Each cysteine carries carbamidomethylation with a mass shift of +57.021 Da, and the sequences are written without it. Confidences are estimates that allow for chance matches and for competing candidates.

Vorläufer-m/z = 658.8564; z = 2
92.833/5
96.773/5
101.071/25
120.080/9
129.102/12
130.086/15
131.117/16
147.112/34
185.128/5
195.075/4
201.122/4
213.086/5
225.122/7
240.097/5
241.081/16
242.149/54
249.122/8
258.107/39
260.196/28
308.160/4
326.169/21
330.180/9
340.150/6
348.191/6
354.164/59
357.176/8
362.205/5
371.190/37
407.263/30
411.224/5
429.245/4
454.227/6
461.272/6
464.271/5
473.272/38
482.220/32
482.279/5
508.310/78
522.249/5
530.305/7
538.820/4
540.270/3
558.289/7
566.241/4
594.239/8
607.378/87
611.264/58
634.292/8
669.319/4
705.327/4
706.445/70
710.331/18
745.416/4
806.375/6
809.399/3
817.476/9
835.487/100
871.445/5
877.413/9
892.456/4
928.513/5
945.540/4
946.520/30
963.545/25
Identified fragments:
- y1, 147.112
- y2, 260.196
- y3, 407.263
- y4, 508.310
- y5, 607.378
- y6, 706.445
- y7, 835.487
- y8, 963.545
- y8²⁺, 482.279
- y9²⁺, 538.820
- b2, 241.081
- b3, 354.164
- b4, 482.220
- b5, 611.264
- b6, 710.331
- b7, 809.399
- y1-H2O, 129.102
- y1-NH3, 130.086
- y7-H2O, 817.476
- y8-H2O, 945.540
- y8-NH3, 946.520
- y8-H2O²⁺, 473.272
- y9-NH3²⁺, 530.305
- b5-NH3, 594.239
- a2, 213.086
- a3, 326.169
- a4, 454.227
- int(VT), 201.122
- int(QE-H2O), 240.097
- int(LQ), 242.149
- int(TF), 249.122
- int(QE), 258.107
- int(VTF-H2O), 330.180
- int(VTF), 348.191
- int(QEV), 357.176
- int(TFL), 362.205
- int(ELQ), 371.190
- int(VTFL), 461.272
- immonium Q, 101.071
- immonium F, 120.080
Top hit: (pyro)-QELQEVVTFLK (near certain, 99%)
Modified residues: cyclisation to pyroglutamate on the N-terminus | Calculated mass: 1315.7024 Da | Observed mass: 1315.698 Da

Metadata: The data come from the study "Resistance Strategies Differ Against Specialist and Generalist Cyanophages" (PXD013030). Sample details: organism: Synechococcus; treatment: cyanophage infection. Proteins were proteolysed with trypsin. Instrument used: Q Exactive. Fragmentation used: HCD.